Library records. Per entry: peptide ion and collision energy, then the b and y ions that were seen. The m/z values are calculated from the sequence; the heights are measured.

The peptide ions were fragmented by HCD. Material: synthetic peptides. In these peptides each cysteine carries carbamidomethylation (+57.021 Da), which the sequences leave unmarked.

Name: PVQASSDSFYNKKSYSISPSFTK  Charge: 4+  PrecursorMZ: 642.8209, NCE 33
147.113	30 (y1)
197.128	74 (b2)
248.160	28 (y2)
290.160	28 (y5 2+)
325.187	55 (b3)
333.676	10 (y6 2+)
395.229	17 (y3)
396.224	25 (b4)
482.261	18 (y4)
483.256	15 (b5)
496.268	2 (y13 3+)
515.266	3 (y9 2+)
550.623	2 (y14 3+)
558.782	2 (y10 2+)
568.274	2 (b15 3+)
570.288	5 (b6)
579.314	100 (y5)
599.645	4 (y15 3+)
622.830	7 (y11 2+)
628.656	9 (y16 3+)
666.346	86 (y6)
666.998	3 (y17 3+)
685.315	20 (b7)
686.877	7 (y12 2+)
696.009	5 (y18 3+)
696.341	8 (b19 3+)
725.020	7 (y19 3+)
725.352	13 (b20 3+)
743.899	15 (y13 2+)
748.699	8 (y20 3+)
770.376	5 (b14 2+)
772.347	16 (b8)
779.430	20 (y7)
791.385	6 (y21 3+)
825.430	28 (y14 2+)
866.462	25 (y8)
898.965	7 (y15 2+)
919.416	5 (b9)
942.481	13 (y16 2+)
999.994	7 (y17 2+)
1029.525	10 (y9)
1043.510	7 (y18 2+)
1044.008	7 (b19 2+)
1087.026	10 (y19 2+)
1087.524	18 (b20 2+)
1116.557	19 (y10)
1122.545	15 (y20 2+)
1244.652	8 (y11)

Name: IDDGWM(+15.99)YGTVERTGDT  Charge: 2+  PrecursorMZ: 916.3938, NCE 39
120.066	7 (y1)
229.118	35 (b2)
235.092	5 (y2)
344.145	12 (b3)
393.162	6 (y4)
401.167	8 (b4)
549.263	49 (y5)
587.246	7 (b5)
678.305	31 (y6)
777.374	42 (y7)
799.351	3 (b14 2+)
878.421	25 (y8)
935.443	100 (y9)
1098.506	92 (y10)
1245.542	6 (y11)

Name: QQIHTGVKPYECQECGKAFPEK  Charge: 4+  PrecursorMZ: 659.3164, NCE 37
147.113	44 (y1)
276.155	12 (y2)
304.661	7 (b5 2+)
373.208	100 (y3)
507.267	29 (b4)
520.277	23 (y4)
581.589	14 (y14 3+)
591.314	25 (y5)
608.315	6 (b5)
641.333	8 (b11 2+)
665.337	28 (b6)
677.300	11 (y11 2+)
719.409	8 (y6)
764.405	47 (b7)
776.430	17 (y7)
823.353	9 (y13 2+)
871.879	26 (y14 2+)
892.500	11 (b8)
936.461	13 (y8)
1065.503	9 (y9)